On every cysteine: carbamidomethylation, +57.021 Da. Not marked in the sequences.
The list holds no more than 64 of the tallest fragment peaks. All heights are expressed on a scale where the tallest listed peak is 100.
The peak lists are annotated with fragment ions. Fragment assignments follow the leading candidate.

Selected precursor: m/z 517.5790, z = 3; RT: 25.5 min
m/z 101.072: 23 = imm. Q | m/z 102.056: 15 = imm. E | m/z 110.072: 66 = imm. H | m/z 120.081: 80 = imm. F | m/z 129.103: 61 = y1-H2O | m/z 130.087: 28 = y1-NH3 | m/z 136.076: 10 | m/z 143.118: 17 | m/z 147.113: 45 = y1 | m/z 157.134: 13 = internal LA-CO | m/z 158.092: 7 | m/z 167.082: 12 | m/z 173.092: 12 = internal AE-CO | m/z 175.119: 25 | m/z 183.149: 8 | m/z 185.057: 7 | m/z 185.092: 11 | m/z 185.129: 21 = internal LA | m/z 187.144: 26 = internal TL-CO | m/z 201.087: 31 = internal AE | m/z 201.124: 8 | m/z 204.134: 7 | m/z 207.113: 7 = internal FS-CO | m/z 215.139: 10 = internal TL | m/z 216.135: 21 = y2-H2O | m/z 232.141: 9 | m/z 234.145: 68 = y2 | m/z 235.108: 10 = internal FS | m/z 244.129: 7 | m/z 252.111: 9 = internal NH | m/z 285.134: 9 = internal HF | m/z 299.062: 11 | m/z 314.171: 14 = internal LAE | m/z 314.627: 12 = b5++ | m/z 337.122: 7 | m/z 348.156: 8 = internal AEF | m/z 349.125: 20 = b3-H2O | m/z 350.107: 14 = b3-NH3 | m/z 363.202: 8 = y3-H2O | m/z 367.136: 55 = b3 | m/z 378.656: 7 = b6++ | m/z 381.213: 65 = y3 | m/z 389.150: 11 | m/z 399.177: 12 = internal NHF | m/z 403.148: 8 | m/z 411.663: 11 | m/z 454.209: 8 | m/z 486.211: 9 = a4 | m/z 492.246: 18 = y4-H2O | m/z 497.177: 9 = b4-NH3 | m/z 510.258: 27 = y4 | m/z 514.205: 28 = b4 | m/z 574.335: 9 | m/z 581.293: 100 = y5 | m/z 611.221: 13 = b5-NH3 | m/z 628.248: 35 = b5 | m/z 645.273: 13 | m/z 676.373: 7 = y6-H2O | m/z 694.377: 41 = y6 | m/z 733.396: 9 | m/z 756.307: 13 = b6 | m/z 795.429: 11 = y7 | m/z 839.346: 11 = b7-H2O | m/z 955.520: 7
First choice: DNHFNQTLAEFSK
Certainty: 99%
Could also be: nothing close
PTMs: none | Monoisotopic mass: 1549.7161 Da | Share of listed intensity explained: 83% | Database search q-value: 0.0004

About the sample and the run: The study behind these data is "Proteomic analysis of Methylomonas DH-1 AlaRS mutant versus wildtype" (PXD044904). Organism of origin: Methylomonas sp. The peptides result from digestion with trypsin. Which instrument and fragmentation? Q Exactive Plus and HCD.